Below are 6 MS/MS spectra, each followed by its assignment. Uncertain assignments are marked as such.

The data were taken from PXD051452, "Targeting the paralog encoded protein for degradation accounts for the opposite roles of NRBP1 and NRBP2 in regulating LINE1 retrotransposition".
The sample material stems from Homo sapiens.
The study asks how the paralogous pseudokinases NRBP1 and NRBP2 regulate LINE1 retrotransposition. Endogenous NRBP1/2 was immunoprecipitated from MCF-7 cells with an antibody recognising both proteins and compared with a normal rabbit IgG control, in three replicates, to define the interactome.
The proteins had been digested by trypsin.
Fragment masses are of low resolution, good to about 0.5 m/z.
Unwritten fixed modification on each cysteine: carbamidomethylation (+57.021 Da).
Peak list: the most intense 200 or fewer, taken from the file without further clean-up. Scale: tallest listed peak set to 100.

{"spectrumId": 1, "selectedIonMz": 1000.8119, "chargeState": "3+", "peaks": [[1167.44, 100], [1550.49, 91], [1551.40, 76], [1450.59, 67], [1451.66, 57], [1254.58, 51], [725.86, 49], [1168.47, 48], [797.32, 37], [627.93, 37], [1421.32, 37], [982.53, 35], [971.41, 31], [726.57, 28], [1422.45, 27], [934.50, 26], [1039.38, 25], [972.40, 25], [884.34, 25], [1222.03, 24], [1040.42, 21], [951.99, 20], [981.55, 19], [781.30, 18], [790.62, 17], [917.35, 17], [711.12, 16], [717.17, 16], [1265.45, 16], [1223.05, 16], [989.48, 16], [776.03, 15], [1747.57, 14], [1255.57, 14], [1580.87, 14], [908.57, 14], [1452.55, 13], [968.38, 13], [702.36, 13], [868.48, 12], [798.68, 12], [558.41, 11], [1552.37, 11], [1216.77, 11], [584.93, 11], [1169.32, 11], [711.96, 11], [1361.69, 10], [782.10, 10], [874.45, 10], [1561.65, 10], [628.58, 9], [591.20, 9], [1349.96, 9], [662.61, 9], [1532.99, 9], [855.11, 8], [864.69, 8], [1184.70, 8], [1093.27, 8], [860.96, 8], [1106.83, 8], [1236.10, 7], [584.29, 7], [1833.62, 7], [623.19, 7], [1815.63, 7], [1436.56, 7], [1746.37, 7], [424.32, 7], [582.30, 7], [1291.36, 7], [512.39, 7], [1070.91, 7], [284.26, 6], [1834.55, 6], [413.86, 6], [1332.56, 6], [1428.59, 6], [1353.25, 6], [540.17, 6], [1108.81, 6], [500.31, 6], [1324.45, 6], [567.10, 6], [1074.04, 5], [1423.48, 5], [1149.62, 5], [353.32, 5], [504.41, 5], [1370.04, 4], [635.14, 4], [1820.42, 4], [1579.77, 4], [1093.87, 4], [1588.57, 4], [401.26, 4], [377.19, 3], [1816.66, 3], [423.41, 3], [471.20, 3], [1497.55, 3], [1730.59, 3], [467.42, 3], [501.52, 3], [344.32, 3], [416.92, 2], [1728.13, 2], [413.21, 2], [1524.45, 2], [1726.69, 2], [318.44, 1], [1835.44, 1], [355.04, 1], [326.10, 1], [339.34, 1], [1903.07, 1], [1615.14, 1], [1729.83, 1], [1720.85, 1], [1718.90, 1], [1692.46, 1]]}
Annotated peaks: 500.31 y4, 540.17 b5-18, 584.29 y11^2, 627.93 y12^2, 702.36 b7 or b14-18^2, 711.12 b14^2, 725.86 y14^2, 776.03 b15^2, 781.30 y15-18^2, 790.62 y15^2, 797.32 y7, 860.96 y25^3, 864.69 b17-18^2, 868.48 y17^2, 884.34 y8, 908.57 b18-18^2, 917.35 b18^2, 971.41 y9, 981.55 y19^2, 1039.38 b10, 1040.42 b10 M+1, 1167.44 y11, 1168.47 y11 M+1, 1222.03 y24^2, 1254.58 y12, 1255.57 y12 M+1, 1265.45 b12, 1370.04 b27^2, 1421.32 b14, 1422.45 b14 M+1, 1450.59 y14, 1451.66 y14 M+1, 1550.49 b15, 1551.40 b15 M+1, 1561.65 y15-18, 1579.77 y15, 1815.63 b18-18, 1816.66 b18-18 M+1, 1833.62 b18, 1834.55 b18 M+1
Likeliest peptide: SLGYHGSSYSPEGVEPVSPVSSPSLTHDK
Assignment confidence: secure, 99%
Measured neutral mass: 2999.414 Da

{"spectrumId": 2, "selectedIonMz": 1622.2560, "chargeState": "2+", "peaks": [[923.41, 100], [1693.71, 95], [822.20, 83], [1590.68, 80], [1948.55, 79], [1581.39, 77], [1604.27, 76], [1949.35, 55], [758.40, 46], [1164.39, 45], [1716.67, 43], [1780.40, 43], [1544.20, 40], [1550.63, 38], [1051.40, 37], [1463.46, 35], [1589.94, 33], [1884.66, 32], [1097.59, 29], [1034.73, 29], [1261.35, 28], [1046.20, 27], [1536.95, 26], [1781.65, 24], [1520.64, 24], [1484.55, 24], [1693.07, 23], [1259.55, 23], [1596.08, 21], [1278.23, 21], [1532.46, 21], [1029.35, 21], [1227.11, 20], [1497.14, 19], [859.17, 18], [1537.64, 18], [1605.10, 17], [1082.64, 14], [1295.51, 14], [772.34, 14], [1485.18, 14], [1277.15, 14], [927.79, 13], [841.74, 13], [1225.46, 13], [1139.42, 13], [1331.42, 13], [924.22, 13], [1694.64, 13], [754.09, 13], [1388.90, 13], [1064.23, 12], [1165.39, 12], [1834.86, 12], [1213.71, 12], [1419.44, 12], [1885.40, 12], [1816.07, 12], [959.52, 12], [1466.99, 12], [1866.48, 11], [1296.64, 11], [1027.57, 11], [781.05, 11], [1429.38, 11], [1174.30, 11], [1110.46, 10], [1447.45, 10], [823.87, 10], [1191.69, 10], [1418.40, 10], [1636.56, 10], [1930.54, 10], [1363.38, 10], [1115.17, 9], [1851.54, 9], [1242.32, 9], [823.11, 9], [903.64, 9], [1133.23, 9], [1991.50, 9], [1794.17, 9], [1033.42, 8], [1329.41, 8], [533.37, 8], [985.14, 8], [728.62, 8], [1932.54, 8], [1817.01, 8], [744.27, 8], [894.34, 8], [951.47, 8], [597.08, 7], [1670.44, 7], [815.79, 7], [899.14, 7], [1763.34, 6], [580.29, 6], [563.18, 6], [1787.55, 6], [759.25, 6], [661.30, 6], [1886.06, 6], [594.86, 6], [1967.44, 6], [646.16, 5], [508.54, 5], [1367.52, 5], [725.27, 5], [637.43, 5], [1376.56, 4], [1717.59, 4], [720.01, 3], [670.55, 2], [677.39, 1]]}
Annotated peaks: 580.29 y4-17, 597.08 y4, 725.27 y5, 822.20 y6, 823.11 y6 M+1, 923.41 y7, 924.22 y7 M+1, 951.47 b10, 1033.42 y8-18, 1051.40 y8, 1064.23 b11, 1164.39 y9, 1165.39 y9 M+1, 1259.55 y10-18, 1295.51 b14, 1296.64 b14 M+1, 1463.46 b16, 1532.46 b17-18, 1550.63 b17, 1693.71 y14, 1694.64 y14 M+1, 1780.40 y15, 1851.54 b20 or y16, 1948.55 y17, 1949.35 y17 M+1
Likeliest peptide: VASSSSGNNFLSGSPASPM(ox)GDILQTPQFQM(ox)R
Assignment confidence: probable, 90%
Measured neutral mass: 3242.497 Da

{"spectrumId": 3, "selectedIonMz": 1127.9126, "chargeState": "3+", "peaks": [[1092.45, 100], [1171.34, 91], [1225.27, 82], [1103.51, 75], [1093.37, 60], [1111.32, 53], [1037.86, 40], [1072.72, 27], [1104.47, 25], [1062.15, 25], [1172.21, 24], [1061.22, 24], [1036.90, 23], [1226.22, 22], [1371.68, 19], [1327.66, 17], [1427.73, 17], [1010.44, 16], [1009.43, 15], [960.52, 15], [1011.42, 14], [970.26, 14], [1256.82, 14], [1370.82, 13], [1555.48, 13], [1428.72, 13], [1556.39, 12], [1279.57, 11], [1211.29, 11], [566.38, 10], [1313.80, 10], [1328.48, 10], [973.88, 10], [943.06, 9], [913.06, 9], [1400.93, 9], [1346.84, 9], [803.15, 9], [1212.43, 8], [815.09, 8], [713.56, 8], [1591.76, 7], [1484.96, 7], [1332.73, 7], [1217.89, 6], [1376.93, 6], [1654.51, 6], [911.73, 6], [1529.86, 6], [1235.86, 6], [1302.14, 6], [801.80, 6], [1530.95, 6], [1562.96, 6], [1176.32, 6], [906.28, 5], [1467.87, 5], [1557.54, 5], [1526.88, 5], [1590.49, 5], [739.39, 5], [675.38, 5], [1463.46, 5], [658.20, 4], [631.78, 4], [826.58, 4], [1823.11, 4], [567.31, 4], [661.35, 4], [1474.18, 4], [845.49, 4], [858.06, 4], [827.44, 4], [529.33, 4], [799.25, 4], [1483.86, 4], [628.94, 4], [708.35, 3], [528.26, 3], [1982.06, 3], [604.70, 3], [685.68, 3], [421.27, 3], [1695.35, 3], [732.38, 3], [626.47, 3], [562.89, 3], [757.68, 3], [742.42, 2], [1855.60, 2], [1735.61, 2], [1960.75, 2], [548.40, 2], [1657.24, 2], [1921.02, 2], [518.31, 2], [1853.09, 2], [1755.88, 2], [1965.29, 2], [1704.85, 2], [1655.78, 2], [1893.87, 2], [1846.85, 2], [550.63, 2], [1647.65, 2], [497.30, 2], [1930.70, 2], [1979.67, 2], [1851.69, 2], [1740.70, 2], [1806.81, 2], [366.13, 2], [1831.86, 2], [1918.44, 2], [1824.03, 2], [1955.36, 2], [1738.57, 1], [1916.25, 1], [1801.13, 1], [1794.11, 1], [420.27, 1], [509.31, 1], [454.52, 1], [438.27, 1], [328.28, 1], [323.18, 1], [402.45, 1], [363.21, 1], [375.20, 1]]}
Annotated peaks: 626.47 y12^2, 732.38 y14^2, 739.39 b8-17, 742.42 y7, 1037.86 y30^3, 1171.34 b23^2, 1313.80 y25^2, 1370.82 b14, 1483.86 b29^2
Likeliest peptide: AQAETGPTSFPSPVSVSM(ox)KPDLPVSLPTQTAPK
Assignment confidence: uncertain, 45%
Measured neutral mass: 3380.716 Da

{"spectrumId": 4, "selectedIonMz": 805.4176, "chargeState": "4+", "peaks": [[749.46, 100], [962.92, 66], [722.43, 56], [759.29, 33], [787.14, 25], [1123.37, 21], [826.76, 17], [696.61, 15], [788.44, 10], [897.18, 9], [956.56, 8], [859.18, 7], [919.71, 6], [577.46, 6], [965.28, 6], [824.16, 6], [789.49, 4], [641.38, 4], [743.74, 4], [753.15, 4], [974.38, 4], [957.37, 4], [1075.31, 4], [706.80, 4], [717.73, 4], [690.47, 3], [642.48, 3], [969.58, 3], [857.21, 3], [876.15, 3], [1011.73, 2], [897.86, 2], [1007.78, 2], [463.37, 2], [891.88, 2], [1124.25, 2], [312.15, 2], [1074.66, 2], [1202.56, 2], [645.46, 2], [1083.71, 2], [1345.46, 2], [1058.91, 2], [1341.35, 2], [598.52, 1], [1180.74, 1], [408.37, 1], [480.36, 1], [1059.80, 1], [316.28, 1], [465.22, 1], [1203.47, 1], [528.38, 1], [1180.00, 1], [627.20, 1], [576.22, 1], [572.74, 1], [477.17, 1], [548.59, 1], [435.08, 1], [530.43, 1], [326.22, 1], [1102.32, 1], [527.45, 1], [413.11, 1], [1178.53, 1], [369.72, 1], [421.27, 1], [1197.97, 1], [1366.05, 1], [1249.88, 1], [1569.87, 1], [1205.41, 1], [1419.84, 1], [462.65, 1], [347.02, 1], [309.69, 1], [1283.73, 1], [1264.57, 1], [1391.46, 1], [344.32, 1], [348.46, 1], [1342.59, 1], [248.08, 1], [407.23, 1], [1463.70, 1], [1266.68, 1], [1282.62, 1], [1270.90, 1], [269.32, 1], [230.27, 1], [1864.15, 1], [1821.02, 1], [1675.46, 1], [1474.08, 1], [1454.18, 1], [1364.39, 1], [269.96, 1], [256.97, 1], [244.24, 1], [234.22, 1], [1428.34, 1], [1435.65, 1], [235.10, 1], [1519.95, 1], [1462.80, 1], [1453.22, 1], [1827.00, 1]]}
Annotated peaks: 696.61 y13^2, 749.46 y21^3, 753.15 y14^2, 787.14 y22^3, 826.76 y15^2, 876.15 y16^2, 897.18 y25^3, 919.71 y17^2, 956.56 b9-18, 957.37 b9-18 M+1, 962.92 b18^2, 974.38 b9, 1123.37 y21^2
Likeliest peptide: VSFPVDSELPPNVSVFIPPRDSFSGSGTRK
Assignment confidence: probable, 90%
Measured neutral mass: 3217.641 Da

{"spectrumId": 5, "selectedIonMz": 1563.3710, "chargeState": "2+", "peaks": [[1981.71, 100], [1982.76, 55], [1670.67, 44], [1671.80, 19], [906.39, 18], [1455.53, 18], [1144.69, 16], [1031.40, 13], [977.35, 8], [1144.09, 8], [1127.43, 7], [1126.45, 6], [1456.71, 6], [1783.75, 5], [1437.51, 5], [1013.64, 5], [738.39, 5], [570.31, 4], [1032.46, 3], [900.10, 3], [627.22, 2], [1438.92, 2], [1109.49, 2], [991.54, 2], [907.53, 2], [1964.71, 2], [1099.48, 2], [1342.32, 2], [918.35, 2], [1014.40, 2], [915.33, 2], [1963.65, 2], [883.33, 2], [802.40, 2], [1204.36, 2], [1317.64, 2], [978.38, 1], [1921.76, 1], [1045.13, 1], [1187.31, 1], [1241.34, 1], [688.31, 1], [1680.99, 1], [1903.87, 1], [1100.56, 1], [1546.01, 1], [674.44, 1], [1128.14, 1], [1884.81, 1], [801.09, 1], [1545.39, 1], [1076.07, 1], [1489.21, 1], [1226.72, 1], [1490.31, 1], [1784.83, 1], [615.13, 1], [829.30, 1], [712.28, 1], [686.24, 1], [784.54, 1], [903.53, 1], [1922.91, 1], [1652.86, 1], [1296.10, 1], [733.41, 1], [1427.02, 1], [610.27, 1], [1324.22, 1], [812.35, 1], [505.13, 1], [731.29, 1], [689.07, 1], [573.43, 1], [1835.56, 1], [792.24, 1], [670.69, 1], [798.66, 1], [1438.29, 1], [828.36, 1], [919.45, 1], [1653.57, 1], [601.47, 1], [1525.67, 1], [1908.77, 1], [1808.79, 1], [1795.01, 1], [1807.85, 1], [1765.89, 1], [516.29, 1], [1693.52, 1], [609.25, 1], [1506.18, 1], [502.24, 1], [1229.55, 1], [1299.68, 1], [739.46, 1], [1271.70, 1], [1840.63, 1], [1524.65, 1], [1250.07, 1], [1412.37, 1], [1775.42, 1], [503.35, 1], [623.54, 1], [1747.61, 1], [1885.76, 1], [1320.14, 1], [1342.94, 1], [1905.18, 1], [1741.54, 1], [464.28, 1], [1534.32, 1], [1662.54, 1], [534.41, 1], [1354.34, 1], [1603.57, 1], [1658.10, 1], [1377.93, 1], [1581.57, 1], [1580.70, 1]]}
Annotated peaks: 570.31 y6, 627.22 b7, 900.10 b9-18, 906.39 y10, 907.53 y10 M+1, 977.35 y11, 978.38 y11 M+1, 991.54 y20^2, 1013.64 b10-18, 1031.40 b10, 1032.46 b10 M+1, 1126.45 b11-18, 1127.43 b11-17, 1144.69 b11, 1437.51 b14-18, 1455.53 b14, 1456.71 b14 M+1, 1670.67 y17, 1671.80 y17 M+1, 1783.75 y18, 1784.83 y18 M+1, 1981.71 y20, 1982.76 y20 M+1
Likeliest peptide: AGGITQVQYILPTLPQQLQVAPAPAPAPGTK
Assignment confidence: probable, 90%
Measured neutral mass: 3124.727 Da

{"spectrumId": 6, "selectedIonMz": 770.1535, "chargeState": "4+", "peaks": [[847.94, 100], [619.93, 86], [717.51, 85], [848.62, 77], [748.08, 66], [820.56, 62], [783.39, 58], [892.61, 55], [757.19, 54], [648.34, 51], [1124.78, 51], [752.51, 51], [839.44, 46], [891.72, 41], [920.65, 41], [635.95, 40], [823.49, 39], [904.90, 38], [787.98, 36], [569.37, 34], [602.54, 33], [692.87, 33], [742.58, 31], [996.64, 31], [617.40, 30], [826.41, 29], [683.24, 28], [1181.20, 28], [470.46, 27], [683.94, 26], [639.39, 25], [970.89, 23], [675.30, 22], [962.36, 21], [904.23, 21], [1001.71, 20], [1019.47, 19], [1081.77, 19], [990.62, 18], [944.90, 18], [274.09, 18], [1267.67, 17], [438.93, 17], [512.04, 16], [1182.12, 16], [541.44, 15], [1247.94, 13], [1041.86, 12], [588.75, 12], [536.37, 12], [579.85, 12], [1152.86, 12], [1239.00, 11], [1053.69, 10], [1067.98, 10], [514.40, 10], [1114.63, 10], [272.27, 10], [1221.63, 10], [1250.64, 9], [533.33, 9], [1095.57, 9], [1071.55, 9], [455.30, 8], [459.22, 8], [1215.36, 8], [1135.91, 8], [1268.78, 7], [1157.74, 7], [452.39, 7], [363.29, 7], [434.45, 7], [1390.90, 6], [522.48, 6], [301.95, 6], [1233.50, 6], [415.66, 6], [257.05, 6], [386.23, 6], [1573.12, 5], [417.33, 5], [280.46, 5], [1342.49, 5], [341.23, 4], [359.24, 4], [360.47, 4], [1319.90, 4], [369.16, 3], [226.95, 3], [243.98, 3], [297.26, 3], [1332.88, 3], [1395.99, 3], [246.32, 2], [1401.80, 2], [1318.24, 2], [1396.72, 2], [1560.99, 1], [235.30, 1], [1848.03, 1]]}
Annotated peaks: 243.98 b2, 246.32 y2, 301.95 y6^2, 359.24 y7^2, 415.66 y8^2, 417.33 y4-17, 434.45 y4, 452.39 b4-18, 459.22 b8^2, 470.46 b4, 569.37 y11^2, 602.54 y6, 619.93 y12^2, 635.95 b12^2, 648.34 y13^2, 683.94 y14^2, 692.87 b13^2, 717.51 y7, 748.08 y15^2, 757.19 b14^2, 783.39 y16^2, 787.98 b23^3, 826.41 b24^3, 847.94 y17^2, 891.72 b17^2, 904.90 y18^2, 920.65 b18^2, 944.90 b28^3, 970.89 b19^2, 990.62 b20-18^2, 996.64 y20^2, 1067.98 b21^2, 1081.77 y22^2, 1124.78 b22^2, 1157.74 b11, 1181.20 b23^2, 1221.63 y12-17, 1239.00 b24^2
Likeliest peptide: KDLLPSDM(ox)AVALLEAQAGTGHIIDPATSAR
Assignment confidence: secure, 99%
Measured neutral mass: 3076.585 Da